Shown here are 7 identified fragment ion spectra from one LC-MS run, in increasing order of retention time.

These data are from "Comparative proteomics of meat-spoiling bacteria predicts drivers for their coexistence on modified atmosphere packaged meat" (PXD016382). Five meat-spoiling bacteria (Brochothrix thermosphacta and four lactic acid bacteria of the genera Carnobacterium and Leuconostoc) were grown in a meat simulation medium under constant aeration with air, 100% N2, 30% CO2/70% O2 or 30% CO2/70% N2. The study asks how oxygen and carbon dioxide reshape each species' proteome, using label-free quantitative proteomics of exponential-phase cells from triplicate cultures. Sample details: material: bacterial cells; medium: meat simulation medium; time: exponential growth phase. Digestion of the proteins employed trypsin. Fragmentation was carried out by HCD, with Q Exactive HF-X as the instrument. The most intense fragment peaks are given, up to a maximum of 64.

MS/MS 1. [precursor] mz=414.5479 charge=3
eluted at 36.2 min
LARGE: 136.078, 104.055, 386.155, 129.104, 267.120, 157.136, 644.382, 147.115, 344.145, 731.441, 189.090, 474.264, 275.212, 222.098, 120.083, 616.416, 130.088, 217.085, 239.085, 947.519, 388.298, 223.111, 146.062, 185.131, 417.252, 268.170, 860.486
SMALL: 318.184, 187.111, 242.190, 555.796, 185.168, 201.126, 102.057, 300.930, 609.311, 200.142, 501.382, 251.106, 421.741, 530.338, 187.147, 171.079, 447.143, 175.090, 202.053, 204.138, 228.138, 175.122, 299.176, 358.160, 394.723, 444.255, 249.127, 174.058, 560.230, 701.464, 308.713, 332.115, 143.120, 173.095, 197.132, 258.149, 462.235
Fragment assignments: [(147.115, "y1+ +K"), (275.212, "y2+ +K"), (388.298, "y3+ +I"), (501.382, "y4+ +I"), (616.416, "y5+ +D"), (308.713, "y5++"), (731.441, "y6+ +D"), (860.486, "y7+ +E"), (947.519, "y8+ +S"), (474.264, "y8++"), (555.796, "y9++ +Y"), (129.104, "y1-H2O+"), (130.088, "y1-NH3+"), (421.741, "y7-H2O++"), (267.120, "a2+"), (332.115, "SED internal"), (447.143, "SEDD internal"), (102.057, "imm(E)"), (104.055, "imm(M)"), (136.078, "imm(Y)")]
Match: MYSEDDIIKK [99%]
Cleavages seen: 9 of 9 | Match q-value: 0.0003 | Protein's organism: Brochothrix thermosphacta

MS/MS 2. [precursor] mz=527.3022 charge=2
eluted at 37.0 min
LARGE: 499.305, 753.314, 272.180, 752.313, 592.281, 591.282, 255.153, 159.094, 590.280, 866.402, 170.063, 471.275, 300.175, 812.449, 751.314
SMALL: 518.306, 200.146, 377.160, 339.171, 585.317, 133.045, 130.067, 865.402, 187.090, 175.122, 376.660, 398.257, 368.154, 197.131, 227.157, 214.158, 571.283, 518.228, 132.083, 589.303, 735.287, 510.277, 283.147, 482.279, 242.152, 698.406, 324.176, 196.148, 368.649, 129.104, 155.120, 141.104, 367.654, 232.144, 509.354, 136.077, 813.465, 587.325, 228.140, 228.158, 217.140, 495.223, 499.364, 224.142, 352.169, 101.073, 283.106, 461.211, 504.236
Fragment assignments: [(175.122, "y1+ +R"), (471.275, "y4+ +PAQ"), (585.317, "y5+ +N"), (698.406, "y6+ +L"), (812.449, "y7+ +N"), (242.152, "b2+ +QL"), (224.142, "b2-H2O+"), (339.171, "b3-NH3+"), (101.073, "a1+"), (214.158, "a2+")]
Match: QLNLNPAQR [90%]
Cleavages seen: 5 of 8 | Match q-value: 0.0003 | Protein's organism: Brochothrix thermosphacta

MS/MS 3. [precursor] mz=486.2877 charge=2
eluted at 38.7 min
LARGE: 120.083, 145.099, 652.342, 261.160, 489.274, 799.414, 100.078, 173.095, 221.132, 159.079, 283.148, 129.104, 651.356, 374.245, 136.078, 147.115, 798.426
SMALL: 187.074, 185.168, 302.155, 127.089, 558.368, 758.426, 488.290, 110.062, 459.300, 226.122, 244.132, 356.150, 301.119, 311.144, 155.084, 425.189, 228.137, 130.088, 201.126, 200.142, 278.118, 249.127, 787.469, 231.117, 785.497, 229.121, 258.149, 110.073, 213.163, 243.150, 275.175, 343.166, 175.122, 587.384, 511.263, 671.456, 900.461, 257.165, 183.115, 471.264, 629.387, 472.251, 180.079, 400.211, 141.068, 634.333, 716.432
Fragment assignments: [(147.115, "y1+ +K"), (275.175, "y2+ +Q"), (459.300, "y4+ +AI"), (558.368, "y5+ +V"), (671.456, "y6+ +L"), (785.497, "y7+ +N"), (187.074, "b2+ +DA"), (301.119, "b3+ +N"), (129.104, "y1-H2O+"), (130.088, "y1-NH3+"), (257.165, "y2-H2O+"), (258.149, "y2-NH3+"), (159.079, "a2+")]
Match: DANLVAIQK [90%]
Cleavages seen: 6 of 8 | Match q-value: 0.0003 | Protein's organism: Brochothrix thermosphacta
Probable second peptide in the scan: ATFYNINK, 2+, precursor 485.76. Ions: b2+ 173.095, y2+ 261.160, y3+ 374.245, y4+ 488.290, y5+ 651.356, y6+ 798.426

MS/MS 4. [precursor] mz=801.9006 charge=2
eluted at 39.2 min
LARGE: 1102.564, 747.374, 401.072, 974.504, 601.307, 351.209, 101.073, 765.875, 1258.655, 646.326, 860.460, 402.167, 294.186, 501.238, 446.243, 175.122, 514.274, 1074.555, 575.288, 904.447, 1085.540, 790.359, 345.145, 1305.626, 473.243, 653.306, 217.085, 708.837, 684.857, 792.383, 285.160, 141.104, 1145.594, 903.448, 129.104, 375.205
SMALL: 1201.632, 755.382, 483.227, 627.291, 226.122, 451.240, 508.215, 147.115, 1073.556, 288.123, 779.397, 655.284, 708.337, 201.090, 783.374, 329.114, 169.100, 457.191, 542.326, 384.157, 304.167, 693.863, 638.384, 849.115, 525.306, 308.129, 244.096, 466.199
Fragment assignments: [(175.122, "y1+ +R"), (304.167, "y2+ +E"), (375.205, "y3+ +A"), (446.243, "y4+ +A"), (575.288, "y5+ +E"), (646.326, "y6+ +A"), (747.374, "y7+ +T"), (860.460, "y8+ +L"), (974.504, "y9+ +N"), (1102.564, "y10+ +Q"), (1201.632, "y11+ +V"), (1258.655, "y12+ +G"), (693.863, "y13++ +Q"), (217.085, "b2+ +TD"), (345.145, "b3+ +Q"), (402.167, "b4+ +G"), (501.238, "b5+ +V"), (1085.540, "y10-NH3+"), (684.857, "y13-H2O++"), (384.157, "b4-H2O+"), (483.227, "b5-H2O+"), (473.243, "a5+"), (201.090, "AE internal"), (244.096, "DQ internal"), (285.160, "QGV internal"), (101.073, "imm(Q)")]
Match: TDQGVQNLTAEAAER [99%]
Cleavages seen: 13 of 14 | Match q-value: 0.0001

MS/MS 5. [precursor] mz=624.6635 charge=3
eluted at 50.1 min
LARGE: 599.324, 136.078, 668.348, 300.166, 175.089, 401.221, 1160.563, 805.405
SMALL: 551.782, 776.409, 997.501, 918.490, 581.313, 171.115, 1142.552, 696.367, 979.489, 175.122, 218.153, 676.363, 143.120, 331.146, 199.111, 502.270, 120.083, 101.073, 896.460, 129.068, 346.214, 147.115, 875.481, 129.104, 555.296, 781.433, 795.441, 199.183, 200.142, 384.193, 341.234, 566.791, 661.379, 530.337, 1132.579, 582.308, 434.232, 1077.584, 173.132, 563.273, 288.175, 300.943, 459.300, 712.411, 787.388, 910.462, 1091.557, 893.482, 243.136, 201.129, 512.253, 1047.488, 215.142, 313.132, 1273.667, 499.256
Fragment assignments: [(147.115, "y1+ +K"), (218.153, "y2+ +A"), (346.214, "y4+ +GA"), (459.300, "y5+ +I"), (530.337, "y6+ +A"), (661.379, "y7+ +M"), (776.409, "y8+ +D"), (875.481, "y9+ +V"), (1091.557, "y11+ +DT"), (341.234, "b3+ +RIA"), (668.348, "b6+ +PDD"), (781.433, "b7+ +I"), (896.460, "b8+ +D"), (997.501, "b9+ +T"), (499.256, "b9++"), (129.104, "y1-H2O+"), (200.142, "y2-H2O+"), (201.129, "y2-NH3+"), (979.489, "b9-H2O+")]
Match: RIAPDDIDTVDMAIGAAK [99%]
Cleavages seen: 12 of 17 | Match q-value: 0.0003 | Protein's organism: Brochothrix thermosphacta

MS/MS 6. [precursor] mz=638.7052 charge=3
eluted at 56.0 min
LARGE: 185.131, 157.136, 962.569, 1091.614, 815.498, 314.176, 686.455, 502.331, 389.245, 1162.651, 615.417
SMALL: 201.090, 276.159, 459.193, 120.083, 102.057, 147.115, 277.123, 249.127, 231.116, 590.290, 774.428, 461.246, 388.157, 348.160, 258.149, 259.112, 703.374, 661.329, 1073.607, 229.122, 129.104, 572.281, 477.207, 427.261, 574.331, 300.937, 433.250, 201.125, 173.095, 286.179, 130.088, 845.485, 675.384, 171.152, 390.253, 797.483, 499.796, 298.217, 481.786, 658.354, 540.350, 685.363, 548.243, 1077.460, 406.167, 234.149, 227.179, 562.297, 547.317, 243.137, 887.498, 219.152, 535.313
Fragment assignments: [(147.115, "y1+ +K"), (234.149, "y2+ +S"), (547.317, "y5+ +ALE"), (675.384, "y6+ +Q"), (845.485, "y8+ +AV"), (229.122, "b2+ +VE"), (499.796, "b9++"), (535.313, "b10++ +A"), (129.104, "y1-H2O+"), (130.088, "y1-NH3+"), (173.095, "y3-H2O++"), (658.354, "y6-NH3+"), (201.125, "a2+"), (102.057, "imm(E)"), (120.083, "imm(F)")]
Match: VEIKPLGFNAAVQALESK [90%]
Cleavages seen: 7 of 17 | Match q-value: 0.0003 | Protein's organism: Brochothrix thermosphacta
Probable second peptide in the scan: LAEFEAIIIEK, 2+, precursor 638.37. Ions: b2+ 185.131, y2+ 276.159, b3+ 314.176, y3+ 389.245, b4+ 461.246, y4+ 502.331, b5+ 590.290, y5+ 615.417, b6+ 661.329, y6+ 686.455, y7+ 815.498, b8+ 887.498, y8+ 962.569, y9+ 1091.614, y10+ 1162.651

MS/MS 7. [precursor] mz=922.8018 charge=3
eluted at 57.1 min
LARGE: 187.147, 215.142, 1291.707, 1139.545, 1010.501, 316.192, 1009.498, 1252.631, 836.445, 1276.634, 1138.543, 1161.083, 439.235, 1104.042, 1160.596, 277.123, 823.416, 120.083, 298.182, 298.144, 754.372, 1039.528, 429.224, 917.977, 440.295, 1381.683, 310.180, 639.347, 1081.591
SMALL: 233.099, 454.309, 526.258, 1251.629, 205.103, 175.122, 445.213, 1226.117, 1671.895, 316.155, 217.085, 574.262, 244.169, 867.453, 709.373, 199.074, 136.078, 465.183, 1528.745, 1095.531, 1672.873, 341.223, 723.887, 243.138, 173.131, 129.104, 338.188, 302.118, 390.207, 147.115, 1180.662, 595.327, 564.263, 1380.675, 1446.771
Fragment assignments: [(147.115, "y1+ +K"), (310.180, "y2+ +Y"), (526.258, "y4+ +SE"), (639.347, "y5+ +I"), (754.372, "y6+ +D"), (867.453, "y7+ +I"), (1081.591, "y9+ +TL"), (1180.662, "y10+ +V"), (1446.771, "y12+ +HE"), (723.887, "y12++"), (1671.895, "y14+ +PQ"), (836.445, "y14++"), (917.977, "y15++ +Y"), (1039.528, "y17++ +NE"), (1104.042, "y18++ +E"), (1160.596, "y19++ +L"), (1226.117, "y20++ +M"), (1276.634, "y21++ +T"), (215.142, "b2+ +TL"), (316.192, "b3+ +T"), (129.104, "y1-H2O+"), (1291.707, "y11-H2O+"), (1095.531, "y18-NH3++"), (298.182, "b3-H2O+"), (429.224, "b4-H2O+"), (187.147, "a2+"), (136.078, "imm(Y)")]
Match: TLTMLENEYPQHEVTLIDISEYK [99%]
Cleavages seen: 16 of 22 | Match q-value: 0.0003
Probable second peptide in the scan: ESVFELEWNNGVTYR, 2+, precursor 921.95. Ions: y1+ 175.122, b2+ 217.085, b3+ 316.155, y2+ 338.188, y3+ 439.235, y5+ 595.327, y6+ 709.373, y7+ 823.416, y8+ 1009.498, y9+ 1138.543, y10+ 1251.629, y11+ 1380.675